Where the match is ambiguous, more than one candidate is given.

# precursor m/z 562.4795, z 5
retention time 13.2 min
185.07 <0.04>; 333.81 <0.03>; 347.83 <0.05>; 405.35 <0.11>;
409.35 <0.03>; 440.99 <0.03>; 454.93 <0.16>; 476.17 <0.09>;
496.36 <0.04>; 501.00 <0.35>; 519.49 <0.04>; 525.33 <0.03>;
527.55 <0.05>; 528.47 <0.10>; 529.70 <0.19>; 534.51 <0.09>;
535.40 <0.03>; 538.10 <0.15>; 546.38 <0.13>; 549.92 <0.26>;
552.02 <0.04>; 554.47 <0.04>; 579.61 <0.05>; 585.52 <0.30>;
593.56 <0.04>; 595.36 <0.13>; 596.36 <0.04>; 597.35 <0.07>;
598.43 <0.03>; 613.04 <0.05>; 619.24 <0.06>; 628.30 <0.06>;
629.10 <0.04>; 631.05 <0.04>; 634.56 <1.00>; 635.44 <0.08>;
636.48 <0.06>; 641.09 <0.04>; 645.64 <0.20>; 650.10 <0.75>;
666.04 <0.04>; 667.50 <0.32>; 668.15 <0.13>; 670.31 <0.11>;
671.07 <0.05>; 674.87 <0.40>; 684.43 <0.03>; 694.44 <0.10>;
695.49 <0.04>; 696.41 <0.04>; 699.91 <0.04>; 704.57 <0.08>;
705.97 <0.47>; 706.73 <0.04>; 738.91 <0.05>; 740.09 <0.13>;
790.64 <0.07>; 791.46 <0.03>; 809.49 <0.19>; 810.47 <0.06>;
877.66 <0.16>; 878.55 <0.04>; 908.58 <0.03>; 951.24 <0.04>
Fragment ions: -
Hits: not identified

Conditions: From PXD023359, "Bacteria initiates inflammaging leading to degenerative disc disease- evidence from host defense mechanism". Organism: Homo sapiens. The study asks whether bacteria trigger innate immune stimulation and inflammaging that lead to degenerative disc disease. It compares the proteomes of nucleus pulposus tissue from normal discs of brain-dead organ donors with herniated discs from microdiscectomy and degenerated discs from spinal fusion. Sample conditions: clinical group: herniated disc. The digest was prepared with trypsin. Instrument: LTQ Orbitrap Velos (fragmentation by CID). The fragment scans are low resolution (about ±0.5 m/z).